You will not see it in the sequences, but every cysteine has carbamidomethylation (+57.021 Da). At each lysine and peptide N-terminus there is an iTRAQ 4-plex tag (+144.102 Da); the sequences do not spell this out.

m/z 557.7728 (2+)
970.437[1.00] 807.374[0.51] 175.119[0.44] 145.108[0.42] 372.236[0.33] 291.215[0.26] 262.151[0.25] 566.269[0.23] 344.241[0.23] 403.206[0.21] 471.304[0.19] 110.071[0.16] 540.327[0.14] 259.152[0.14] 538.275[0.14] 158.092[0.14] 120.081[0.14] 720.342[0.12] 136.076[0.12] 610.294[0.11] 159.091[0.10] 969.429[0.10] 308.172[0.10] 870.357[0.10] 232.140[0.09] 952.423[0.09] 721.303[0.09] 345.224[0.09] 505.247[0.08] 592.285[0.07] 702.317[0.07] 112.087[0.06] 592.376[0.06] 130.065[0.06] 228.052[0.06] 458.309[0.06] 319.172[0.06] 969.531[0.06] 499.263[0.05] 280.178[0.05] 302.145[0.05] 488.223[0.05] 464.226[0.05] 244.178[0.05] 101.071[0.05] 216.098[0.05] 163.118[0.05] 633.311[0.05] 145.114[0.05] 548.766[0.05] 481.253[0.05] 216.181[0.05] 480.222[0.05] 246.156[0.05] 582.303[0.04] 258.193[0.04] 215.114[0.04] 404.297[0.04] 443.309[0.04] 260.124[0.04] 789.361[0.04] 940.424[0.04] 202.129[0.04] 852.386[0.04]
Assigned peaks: 175.119 (y_1 +R); 232.140 (y_2 +G); 319.172 (y_3 +S); 505.247 (y_4 +W); 633.311 (y_5 +Q); 720.342 (y_6 +S); 807.374 (y_7 +S); 308.172 (b_1 +Y); 610.294 (b_4 +SSQ); 940.424 (b_7 +WSG); 158.092 (y_1-17); 215.114 (y_2-17); 302.145 (y_3-17); 488.223 (y_4-17); 789.361 (y_7-18); 464.226 (b_3-18); 592.285 (b_4-18); 280.178 (a_1); 582.303 (a_4); 548.766 (parent-18(2+)); 101.071 (imm(Q)); 112.087 (imm(R-17)); 136.076 (imm(Y)); 159.091 (imm(W)); 145.108 (tag ion)
Best hit: YSSQWSGR
Assignment confidence: confident
Mods: only the fixed ones; Molecular formula: C46[13C]3H71N14[15N]O15; Mass error: -1.3 ppm; Matched intensity: 37%; Neutral mass: 1113.531 Da

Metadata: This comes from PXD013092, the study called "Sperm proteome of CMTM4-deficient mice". The biological source of the sample is Mus musculus. Experimental condition: material: sperm; itraq mix: Cmtm4 knockout and wild type. The peptides result from digestion with trypsin. Measured on Q Exactive.